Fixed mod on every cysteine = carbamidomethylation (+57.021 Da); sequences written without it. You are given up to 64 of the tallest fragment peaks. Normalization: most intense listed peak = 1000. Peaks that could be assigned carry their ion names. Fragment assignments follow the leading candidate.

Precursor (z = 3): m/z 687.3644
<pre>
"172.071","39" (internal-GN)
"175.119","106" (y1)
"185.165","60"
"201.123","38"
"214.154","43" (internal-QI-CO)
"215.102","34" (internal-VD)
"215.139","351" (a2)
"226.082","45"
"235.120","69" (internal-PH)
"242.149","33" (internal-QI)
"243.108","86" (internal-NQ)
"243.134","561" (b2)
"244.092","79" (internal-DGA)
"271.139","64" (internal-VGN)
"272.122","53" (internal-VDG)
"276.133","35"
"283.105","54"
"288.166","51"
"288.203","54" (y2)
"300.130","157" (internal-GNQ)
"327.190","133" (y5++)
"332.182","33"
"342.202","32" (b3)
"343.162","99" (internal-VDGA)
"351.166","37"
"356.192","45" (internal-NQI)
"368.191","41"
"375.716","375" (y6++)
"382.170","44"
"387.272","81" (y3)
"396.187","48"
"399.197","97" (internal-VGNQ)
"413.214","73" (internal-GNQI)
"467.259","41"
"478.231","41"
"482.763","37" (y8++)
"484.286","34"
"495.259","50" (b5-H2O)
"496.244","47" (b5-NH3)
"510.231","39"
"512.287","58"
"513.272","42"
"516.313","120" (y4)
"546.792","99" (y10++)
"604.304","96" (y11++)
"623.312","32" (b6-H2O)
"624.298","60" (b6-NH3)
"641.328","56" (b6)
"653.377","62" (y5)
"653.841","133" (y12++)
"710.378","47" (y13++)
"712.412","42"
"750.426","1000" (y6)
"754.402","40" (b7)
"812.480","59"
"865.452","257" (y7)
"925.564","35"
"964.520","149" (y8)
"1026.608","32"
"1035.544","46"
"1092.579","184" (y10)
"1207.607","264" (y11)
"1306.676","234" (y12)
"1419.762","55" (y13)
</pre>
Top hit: IEVGNQIVDGAVDPHEVLR
ID confidence: 99%
Modifications: none
Bond coverage: 14 of 18
Organism: Frankia alni
Measured neutral mass: 2059.071 Da

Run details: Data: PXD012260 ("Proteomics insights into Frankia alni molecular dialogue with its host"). The sample is from Frankia alni ACN14a. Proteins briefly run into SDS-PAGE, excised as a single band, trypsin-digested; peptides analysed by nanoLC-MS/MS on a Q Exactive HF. The sample: strain: ACN14a. Digestion was done with trypsin.